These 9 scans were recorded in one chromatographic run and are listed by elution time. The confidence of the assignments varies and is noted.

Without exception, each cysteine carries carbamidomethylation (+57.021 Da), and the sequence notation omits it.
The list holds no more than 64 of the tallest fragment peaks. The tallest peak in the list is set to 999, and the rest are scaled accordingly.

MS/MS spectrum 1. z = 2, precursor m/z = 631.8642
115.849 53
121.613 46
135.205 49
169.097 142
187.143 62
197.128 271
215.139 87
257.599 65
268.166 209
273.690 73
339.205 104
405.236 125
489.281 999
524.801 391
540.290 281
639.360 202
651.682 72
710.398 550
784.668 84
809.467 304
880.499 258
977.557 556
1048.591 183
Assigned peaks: {"y5": 540.290, "y6 +V": 639.360, "y7 +A": 710.398, "y8 +V": 809.467, "y8++": 405.236, "y9 +A": 880.499, "y10 +P": 977.557, "y10++": 489.281, "y11 +A": 1048.591, "y11++": 524.801, "b2 +LT": 215.139, "b2-H2O": 197.128, "b3-H2O": 268.166, "a2": 187.143, "int. AP": 169.097, "int. APAV": 339.205}
First choice: LTAPAVAVGQAHK, probability 0.99
PTMs: none
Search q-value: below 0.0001
Organism: Ferrimicrobium acidiphilum
Stretches of unproven order: L1-T2, G9-K13

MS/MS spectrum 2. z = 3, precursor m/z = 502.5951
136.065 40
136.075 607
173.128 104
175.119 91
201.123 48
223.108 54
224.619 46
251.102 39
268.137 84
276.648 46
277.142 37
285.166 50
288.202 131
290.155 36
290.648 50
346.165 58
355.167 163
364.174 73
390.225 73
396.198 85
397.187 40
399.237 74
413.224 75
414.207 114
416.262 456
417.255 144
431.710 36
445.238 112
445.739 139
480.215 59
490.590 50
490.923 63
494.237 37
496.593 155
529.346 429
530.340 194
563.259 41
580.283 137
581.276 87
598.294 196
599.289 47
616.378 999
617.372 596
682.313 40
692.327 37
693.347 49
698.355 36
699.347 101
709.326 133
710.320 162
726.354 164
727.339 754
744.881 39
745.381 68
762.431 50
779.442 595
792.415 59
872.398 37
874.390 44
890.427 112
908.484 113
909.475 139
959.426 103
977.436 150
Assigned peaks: {"y1 +R": 175.119, "y2 +L": 288.202, "y3 +Q": 416.262, "y4 +I": 529.346, "y5 +S": 616.378, "y6 +Y": 779.442, "y6++": 390.225, "y7 +E": 908.484, "b2 +QR": 285.166, "b3 +Q[Deamidated]": 414.207, "b5 +PS": 598.294, "b6 +E": 727.339, "b6++": 364.174, "b8 +YS": 977.436, "y3-NH3": 399.237, "y7-H2O++": 445.739, "b2-NH3": 268.137, "b3-H2O": 396.198, "b3-NH3": 397.187, "b4-NH3": 494.237, "b5-H2O": 580.283, "b5-H2O++": 290.648, "b6-H2O": 709.326, "b6-H2O++": 355.167, "b7-H2O": 872.398, "b8-H2O": 959.426, "b8-H2O++": 480.215, "a6": 699.347, "precursor-H2O+++": 496.593, "int. SI-CO": 173.128, "int. SI": 201.123, "int. YS-CO": 223.108, "int. YS": 251.102, "Imm-Y": 136.075}
First choice: QRQ[Deamidated]PSEYSIQLR, probability 0.90
PTMs: deamidation on Q3
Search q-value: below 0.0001
Organism: Ferrimicrobium acidiphilum
Stretches of unproven order: Q1-R2, P4-S5

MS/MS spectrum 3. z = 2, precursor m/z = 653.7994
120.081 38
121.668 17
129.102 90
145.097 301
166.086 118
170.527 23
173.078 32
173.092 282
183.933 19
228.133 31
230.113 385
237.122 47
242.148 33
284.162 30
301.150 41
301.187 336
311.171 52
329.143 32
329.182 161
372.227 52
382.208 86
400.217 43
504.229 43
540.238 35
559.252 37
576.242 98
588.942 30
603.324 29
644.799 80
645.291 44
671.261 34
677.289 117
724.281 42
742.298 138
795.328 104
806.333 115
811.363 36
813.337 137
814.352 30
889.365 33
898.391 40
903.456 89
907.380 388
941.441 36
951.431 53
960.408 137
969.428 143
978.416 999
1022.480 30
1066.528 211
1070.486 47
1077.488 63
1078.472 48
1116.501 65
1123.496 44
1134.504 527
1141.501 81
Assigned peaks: {"y1 +F": 166.086, "y2 +A": 237.122, "y5 +HDS": 576.242, "y6 +T": 677.289, "y7 +E": 806.333, "y8 +T": 907.380, "y9 +A": 978.416, "y10 +V": 1077.488, "y11 +G": 1134.504, "b2 +TA": 173.092, "b3 +G": 230.113, "b4 +V": 329.182, "b5 +A": 400.217, "b11": 1070.486, "b12 +A": 1141.501, "y8-H2O": 889.365, "y9-H2O": 960.408, "y11-H2O": 1116.501, "b4-H2O": 311.171, "b5-H2O": 382.208, "b12-H2O": 1123.496, "a2": 145.097, "a4": 301.187, "precursor-H2O++": 644.799, "precursor-NH3++": 645.291, "int. AGV": 228.133, "Imm-F": 120.081}
First choice: TAGVATETHDSAF, probability 0.99
PTMs: none
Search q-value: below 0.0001
Stretches of unproven order: T1-A2, H9-S11

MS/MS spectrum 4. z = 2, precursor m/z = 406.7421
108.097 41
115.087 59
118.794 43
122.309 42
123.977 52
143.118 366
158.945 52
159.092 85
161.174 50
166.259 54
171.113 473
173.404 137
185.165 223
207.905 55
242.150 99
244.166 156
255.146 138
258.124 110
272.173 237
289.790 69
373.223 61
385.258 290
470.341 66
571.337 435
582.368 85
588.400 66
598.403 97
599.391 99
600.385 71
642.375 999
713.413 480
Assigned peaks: {"y2 +PR": 272.173, "y3 +I": 385.258, "y4 +W": 571.337, "y5 +A": 642.375, "y6 +A": 713.413, "b2 +VA": 171.113, "b3 +A": 242.150, "y2-NH3": 255.146, "a2": 143.118, "int. AW": 258.124, "Imm-W": 159.092}
First choice: VAAWIPR, probability 0.99
PTMs: none
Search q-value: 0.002
Organism: Ferrimicrobium acidiphilum
Stretches of unproven order: P6-R7

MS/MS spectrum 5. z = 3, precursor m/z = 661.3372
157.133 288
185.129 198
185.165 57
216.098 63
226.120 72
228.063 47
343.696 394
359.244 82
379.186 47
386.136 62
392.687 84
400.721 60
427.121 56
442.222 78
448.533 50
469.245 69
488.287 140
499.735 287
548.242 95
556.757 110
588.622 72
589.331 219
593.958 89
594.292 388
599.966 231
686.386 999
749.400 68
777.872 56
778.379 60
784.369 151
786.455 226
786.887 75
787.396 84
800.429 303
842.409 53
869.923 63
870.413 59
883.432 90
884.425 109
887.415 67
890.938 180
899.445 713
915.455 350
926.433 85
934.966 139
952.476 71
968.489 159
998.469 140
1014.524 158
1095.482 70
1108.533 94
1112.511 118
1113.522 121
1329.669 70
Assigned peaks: {"y3 +LAR": 359.244, "y4 +E": 488.287, "y5 +T": 589.331, "y6 +P": 686.386, "y6++": 343.696, "y7 +N": 800.429, "y7++": 400.721, "y8 +N[Deamidated]": 915.455, "y9 +V": 1014.524, "y13++": 786.887, "y15++ +PQ": 899.445, "y15+++": 599.966, "y16++ +A": 934.966, "b2 +LA": 185.129, "b8": 968.489, "y13-NH3++": 778.379, "y14-NH3++": 842.409, "y15-NH3++": 890.938, "a2": 157.133, "int. PQ": 226.120, "int. PQKD": 469.245, "int. PQKDWE": 784.369, "y13++ 13C": 787.396}
First choice: LAPQKDWEVN[Deamidated]NPTELAR, probability 0.98
PTMs: deamidation on N10
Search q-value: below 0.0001
Organism: Ferrimicrobium acidiphilum
Stretches of unproven order: P3-Q4, K5-E8, L15-R17

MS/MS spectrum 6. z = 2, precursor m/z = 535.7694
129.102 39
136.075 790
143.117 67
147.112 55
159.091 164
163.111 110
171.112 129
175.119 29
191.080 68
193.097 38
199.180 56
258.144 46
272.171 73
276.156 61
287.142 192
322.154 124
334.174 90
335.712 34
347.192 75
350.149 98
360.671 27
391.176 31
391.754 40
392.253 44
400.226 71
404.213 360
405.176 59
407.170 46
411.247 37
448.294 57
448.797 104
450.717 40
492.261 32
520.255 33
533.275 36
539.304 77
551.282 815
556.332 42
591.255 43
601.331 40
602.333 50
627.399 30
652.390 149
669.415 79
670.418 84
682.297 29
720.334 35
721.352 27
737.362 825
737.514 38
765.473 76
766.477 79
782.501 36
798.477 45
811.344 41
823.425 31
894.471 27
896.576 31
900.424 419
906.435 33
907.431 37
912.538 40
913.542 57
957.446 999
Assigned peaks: {"y1 +K": 147.112, "y2 +Q[Deamidated]": 276.156, "y3 +A": 347.192, "y4 +G": 404.213, "y5 +F": 551.282, "y6 +W": 737.362, "y7 +Y": 900.424, "y7++": 450.717, "y8 +G": 957.446, "b2 +LG": 171.112, "b3 +Y": 334.174, "b4 +W": 520.255, "y1-H2O": 129.102, "y2-H2O": 258.144, "y6-NH3": 720.334, "y6-NH3++": 360.671, "a2": 143.117, "a4": 492.261, "int. YW-CO": 322.154, "int. YW": 350.149, "int. WFG": 391.176, "int. FGAQ[Deamidated]": 405.176, "int. GYW": 407.170, "Imm-Y": 136.075, "Imm-W": 159.091}
First choice: LGYWFGAQ[Deamidated]K, probability 0.99
PTMs: deamidation on Q8
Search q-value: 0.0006
Organism: Ferrimicrobium acidiphilum
Stretches of unproven order: none

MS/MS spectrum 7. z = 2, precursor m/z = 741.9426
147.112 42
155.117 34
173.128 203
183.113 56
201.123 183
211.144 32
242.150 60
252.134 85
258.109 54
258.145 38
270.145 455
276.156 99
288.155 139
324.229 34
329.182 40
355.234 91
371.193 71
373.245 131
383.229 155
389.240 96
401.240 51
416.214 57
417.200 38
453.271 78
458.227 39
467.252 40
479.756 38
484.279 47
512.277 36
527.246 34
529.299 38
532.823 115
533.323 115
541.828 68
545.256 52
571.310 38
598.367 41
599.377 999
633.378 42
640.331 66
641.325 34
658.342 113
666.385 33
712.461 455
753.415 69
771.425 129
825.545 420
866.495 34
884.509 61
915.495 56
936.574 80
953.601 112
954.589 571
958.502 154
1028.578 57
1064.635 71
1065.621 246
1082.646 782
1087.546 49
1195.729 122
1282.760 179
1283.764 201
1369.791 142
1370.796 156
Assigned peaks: {"y1 +K": 147.112, "y2 +E": 276.156, "y3 +L": 389.240, "y5 +PL": 599.377, "y6 +L": 712.461, "y7 +L": 825.545, "y8 +Q[Deamidated]": 954.589, "y9 +Q": 1082.646, "y9++": 541.828, "y10 +I": 1195.729, "y10++": 598.367, "y11 +S": 1282.760, "y12 +S": 1369.791, "b2 +IS": 201.123, "b3 +S": 288.155, "b4 +I": 401.240, "b5 +Q": 529.299, "b6 +Q[Deamidated]": 658.342, "b7 +L": 771.425, "b8 +L": 884.509, "y2-H2O": 258.145, "y8-H2O": 936.574, "y9-H2O": 1064.635, "y9-NH3": 1065.621, "y9-H2O++": 532.823, "b2-H2O": 183.113, "b3-H2O": 270.145, "b4-H2O": 383.229, "b5-NH3": 512.277, "b6-H2O": 640.331, "b7-H2O": 753.415, "b8-H2O": 866.495, "a2": 173.128, "a4": 373.245, "int. LP": 211.144, "int. IQ": 242.150, "int. QQ[Deamidated]": 258.109, "int. LLP": 324.229, "int. SIQ": 329.182, "int. IQQ[Deamidated]": 371.193, "int. SSIQ": 416.214, "int. Q[Deamidated]LLP": 453.271, "int. SIQQ[Deamidated]": 458.227, "int. IQQ[Deamidated]L": 484.279, "y9-H2O++ 13C": 533.323, "y11 13C": 1283.764, "y12 13C": 1370.796}
First choice: ISSIQQ[Deamidated]LLPLLEK, probability 0.98
PTMs: deamidation on Q6
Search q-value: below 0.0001
Organism: Ferrimicrobium acidiphilum
Stretches of unproven order: P9-L10

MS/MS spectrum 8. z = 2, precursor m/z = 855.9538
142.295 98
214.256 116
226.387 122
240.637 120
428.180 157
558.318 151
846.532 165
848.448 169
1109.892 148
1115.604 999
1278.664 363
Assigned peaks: {"y6": 848.448, "y9 +PGL": 1115.604, "y10 +Y": 1278.664}
First choice: YGLVYPGLGW[Dioxidation]VLWR, probability 0.20 or YGLVYPGLGWVLW[Dioxidation]R, probability 0.20

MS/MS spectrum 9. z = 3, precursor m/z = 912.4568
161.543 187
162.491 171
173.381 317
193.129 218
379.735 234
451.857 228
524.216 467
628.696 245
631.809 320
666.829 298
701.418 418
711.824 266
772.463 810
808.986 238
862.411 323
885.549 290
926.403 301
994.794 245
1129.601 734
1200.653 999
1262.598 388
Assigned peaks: {"y7": 701.418, "y8 +A": 772.463, "y9 +I": 885.549, "y11 +DE": 1129.601, "y12 +A": 1200.653, "b5": 524.216, "b8 +PLQ": 862.411, "b12": 1262.598, "b12++": 631.809, "b13++ +C": 711.824}
First choice: DHN[Deamidated]GVPLQATEVCIADEIAAAADLIK, probability 0.80

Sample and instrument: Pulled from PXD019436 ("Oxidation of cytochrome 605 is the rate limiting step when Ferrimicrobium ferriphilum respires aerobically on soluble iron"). organism=Ferrimicrobium acidiphilum DSM 19497. The sample: strain: DSM 19497; material: cells. Proteins were proteolysed with trypsin. For these measurements the instrument was Orbitrap Fusion and fragmentation was done by HCD.